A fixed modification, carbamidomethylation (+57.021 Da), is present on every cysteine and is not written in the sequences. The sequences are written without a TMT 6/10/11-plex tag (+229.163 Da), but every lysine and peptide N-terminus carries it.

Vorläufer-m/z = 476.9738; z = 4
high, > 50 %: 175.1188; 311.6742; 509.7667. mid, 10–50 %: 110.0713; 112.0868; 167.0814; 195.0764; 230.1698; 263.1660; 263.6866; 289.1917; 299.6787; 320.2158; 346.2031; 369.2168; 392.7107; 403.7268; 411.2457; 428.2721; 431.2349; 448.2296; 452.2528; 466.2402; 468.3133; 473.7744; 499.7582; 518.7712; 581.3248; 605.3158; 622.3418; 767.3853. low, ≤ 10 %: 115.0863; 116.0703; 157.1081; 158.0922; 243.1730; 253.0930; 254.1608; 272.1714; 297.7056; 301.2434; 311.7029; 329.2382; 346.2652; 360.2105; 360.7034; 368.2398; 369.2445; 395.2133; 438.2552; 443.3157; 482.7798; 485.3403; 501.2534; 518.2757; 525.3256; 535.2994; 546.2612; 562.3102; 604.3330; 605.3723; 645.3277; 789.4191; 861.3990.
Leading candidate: VRHDS(+79.97)PDPS(+79.97)PPRR
ID confidence: very strong
Formula: C71[13C]4H124N25[15N]O28P2 | Mass error: +0.1 ppm | Share of listed intensity explained: 43% | Protein's organism: Homo sapiens | Neutral mass: 1903.866 Da | Stretches of unproven order: S5-S9, P11-R12
Peak assignments: y1+ = 175.1188, b7-H3PO4++ = 509.7667, b5-H3PO4++ = 403.7268, y6-H3PO4++ = 346.2031, imm(H) = 110.0713, b4++ = 369.2168, y3-NH3+ = 411.2457, y4++ = 263.1660, cleaved tag = 230.1698, imm(R-NH3) = 112.0868, b2-NH3+ = 468.3133, y3+ = 428.2721, b6-H3PO4++ = 452.2528, y1-NH3+ = 158.0922, b2+ = 485.3403, b1+ = 329.2382, b2++ = 243.1730, y4+ = 525.3256, b4-NH3++ = 360.7034, b3++ = 311.7029, b4-H2O++ = 360.2105, b3-NH3+ = 605.3723, y1-H2O+ = 157.1081, a1+ = 301.2434

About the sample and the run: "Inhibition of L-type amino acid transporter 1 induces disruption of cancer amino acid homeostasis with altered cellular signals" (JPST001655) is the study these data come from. Sample from Homo sapiens. Sample conditions: material: biliary tract cancer cells; strain: KKU-100; time: 30 min; extract: Fe(III)-IMAC phosphopeptide enrichment. Digestion of the proteins employed trypsin. Mass spectrometer used: Q Exactive.